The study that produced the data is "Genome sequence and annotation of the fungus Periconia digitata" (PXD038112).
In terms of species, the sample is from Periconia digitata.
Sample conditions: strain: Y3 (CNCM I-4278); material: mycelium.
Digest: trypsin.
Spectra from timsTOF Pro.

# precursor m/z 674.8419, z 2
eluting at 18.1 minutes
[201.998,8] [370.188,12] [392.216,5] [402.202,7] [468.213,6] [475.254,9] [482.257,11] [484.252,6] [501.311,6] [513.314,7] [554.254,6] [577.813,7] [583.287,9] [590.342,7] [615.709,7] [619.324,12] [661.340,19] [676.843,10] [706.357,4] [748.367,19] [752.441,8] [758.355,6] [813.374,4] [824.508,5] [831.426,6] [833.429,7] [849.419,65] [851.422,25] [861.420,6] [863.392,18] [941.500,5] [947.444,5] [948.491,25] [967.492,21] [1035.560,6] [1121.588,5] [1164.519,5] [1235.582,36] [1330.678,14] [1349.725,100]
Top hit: IAESVTSC(cam)VVQR
P(correct): 0.99
Other possibilities: none
PTMs: carbamidomethylation on C8
Precursor mass error: -9.2 ppm
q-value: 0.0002
Protein's organism: Periconia digitata
Measured neutral mass: 1347.669 Da
Order not fixed by the main ion series: I1-S4, V10-R12
Interpreted peaks: y7 849.42; y8 948.49; y6 748.37; y5 661.34; b5-H2O 482.26; y4 501.31; b9 947.44